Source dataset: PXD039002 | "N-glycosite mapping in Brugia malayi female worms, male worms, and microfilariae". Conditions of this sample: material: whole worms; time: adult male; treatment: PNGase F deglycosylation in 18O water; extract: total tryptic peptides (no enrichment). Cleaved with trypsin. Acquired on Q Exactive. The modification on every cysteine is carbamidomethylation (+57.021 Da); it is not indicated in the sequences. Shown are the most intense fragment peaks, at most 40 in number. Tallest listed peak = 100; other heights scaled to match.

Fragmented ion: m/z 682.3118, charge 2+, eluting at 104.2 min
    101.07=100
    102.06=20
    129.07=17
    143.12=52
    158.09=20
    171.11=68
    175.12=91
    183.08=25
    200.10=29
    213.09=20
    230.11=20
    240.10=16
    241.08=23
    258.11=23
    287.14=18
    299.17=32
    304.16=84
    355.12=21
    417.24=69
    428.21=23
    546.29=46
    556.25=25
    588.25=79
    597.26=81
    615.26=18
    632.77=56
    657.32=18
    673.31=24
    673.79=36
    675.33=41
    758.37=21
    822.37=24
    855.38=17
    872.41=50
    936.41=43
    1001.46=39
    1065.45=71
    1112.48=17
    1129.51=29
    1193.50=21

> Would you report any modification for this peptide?
Yes. Mods: oxidation on M6.

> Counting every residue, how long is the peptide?
Length: 11 residues.

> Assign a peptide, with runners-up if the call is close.
VAQENM(ox)EEIER (confidence 99%)

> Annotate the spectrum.
101.07 imm. Q, 102.06 imm. E, 143.12 a2, 158.09 y1-NH3, 171.11 b2, 175.12 y1, 200.10 int AQ, 230.11 int QE-CO, 240.10 int QE-H2O, 258.11 int QE, 287.14 y2-NH3, 299.17 b3, 304.16 y2, 417.24 y3, 428.21 b4, 546.29 y4, 588.25 y9-H2O++, 597.26 y9++, 632.77 y10++, 657.32 y5-H2O, 673.79 parent-NH3++, 675.33 y5, 758.37 y6-CH4SO, 822.37 y6, 872.41 y7-CH4SO, 936.41 y7, 1001.46 y8-CH4SO, 1065.45 y8, 1129.51 y9-CH4SO, 1193.50 y9